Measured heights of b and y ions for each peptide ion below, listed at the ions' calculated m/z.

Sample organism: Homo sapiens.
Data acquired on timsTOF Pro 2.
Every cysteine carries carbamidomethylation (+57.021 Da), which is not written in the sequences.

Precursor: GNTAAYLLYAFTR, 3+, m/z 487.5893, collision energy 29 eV
423.235 : 86 = y_3 | 494.272 : 100 = y_4 | 657.336 : 27 = y_5 | 691.341 : 49 = b_7 | 883.504 : 49 = y_7

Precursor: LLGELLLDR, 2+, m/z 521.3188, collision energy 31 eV
227.175 : 22 = b_2 | 284.197 : 20 = b_3 | 290.146 : 19 = y_2 | 403.230 : 30 = y_3 | 413.239 : 17 = b_4 | 516.314 : 26 = y_4 | 526.324 : 17 = b_5 | 629.398 : 54 = y_5
758.441 : 17 = y_6 | 815.462 : 100 = y_7 | 928.546 : 22 = y_8

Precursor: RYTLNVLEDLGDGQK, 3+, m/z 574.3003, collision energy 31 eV
320.172 : 42 = b_2 | 332.193 : 47 = y_3 | 421.219 : 20 = b_3 | 447.220 : 27 = y_4 | 504.241 : 38 = y_5 | 534.303 : 40 = b_4 | 617.325 : 26 = y_6 | 648.346 : 100 = b_5
732.352 : 25 = y_7 | 747.415 : 19 = b_6 | 860.499 : 54 = b_7 | 861.395 : 51 = y_8 | 974.479 : 42 = y_9 | 1217.652 : 17 = b_10